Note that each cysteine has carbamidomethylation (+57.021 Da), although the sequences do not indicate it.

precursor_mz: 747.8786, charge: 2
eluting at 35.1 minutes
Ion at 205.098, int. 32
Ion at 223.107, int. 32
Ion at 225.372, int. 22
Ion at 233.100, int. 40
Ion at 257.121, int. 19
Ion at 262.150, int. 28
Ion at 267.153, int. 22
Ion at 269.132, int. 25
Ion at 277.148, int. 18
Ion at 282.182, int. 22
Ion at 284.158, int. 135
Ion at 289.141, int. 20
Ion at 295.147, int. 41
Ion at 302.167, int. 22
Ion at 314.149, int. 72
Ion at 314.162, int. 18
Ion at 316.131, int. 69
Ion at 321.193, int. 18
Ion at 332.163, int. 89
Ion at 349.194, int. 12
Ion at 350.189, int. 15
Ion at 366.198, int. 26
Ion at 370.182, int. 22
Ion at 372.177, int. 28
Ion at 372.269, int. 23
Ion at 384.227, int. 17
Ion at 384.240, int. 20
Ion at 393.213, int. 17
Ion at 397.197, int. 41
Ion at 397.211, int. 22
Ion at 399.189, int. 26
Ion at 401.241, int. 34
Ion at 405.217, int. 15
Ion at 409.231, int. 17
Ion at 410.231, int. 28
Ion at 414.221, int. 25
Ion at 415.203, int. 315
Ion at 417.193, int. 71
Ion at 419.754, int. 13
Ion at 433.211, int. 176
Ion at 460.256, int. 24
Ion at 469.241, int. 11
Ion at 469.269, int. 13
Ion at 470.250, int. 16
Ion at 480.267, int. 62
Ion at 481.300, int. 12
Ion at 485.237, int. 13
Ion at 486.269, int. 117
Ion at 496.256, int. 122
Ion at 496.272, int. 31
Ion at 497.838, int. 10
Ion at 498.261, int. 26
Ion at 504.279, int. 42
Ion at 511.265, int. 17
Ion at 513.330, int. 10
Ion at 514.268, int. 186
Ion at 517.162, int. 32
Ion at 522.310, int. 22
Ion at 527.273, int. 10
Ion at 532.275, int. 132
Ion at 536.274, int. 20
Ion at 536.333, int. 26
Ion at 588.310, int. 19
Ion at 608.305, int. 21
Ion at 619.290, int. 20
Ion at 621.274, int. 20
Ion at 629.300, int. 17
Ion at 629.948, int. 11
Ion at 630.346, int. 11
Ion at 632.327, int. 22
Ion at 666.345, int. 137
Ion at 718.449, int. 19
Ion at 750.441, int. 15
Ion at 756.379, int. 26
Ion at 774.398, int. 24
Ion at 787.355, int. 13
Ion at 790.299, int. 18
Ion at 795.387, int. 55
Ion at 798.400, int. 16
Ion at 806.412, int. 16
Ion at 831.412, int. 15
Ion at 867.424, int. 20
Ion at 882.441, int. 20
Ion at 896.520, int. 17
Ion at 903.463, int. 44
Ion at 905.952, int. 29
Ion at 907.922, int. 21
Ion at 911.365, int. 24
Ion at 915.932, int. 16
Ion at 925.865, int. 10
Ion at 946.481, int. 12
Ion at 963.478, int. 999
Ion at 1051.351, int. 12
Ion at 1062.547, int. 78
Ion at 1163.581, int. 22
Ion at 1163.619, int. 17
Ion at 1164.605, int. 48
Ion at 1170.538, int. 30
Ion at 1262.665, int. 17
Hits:
  MTVTVPAEWAPHR, probability 0.99
PTMs: none
Monoisotopic mass: 1493.7449 Da
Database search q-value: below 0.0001
Residues the ladder does not order: M1-T2, P6-A7, P11-R13
Assignments:
963.478,y8
415.203,b4-H2O
514.268,b5-H2O
433.211,b4
666.345,y5
532.275,b5
332.163,b3
1062.547,y9
314.149,b3-H2O
316.131,internal EW
480.267,y4
795.387,y6
295.147,y2-NH3
401.241,internal TVTV
205.098,a2
409.231,y3
1262.665,y11
405.217,a4

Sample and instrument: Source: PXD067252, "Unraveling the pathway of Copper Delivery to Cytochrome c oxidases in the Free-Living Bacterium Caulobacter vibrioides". Sample species: Caulobacter vibrioides NA1000. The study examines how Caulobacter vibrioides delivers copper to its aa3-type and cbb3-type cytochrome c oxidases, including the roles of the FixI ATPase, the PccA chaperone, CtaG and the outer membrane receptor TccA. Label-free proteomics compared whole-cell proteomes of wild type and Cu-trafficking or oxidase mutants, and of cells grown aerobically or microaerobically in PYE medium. The sample: strain: NA1000; material: whole cells. Proteins were proteolysed with trypsin. Instrument for these spectra: timsTOF Pro.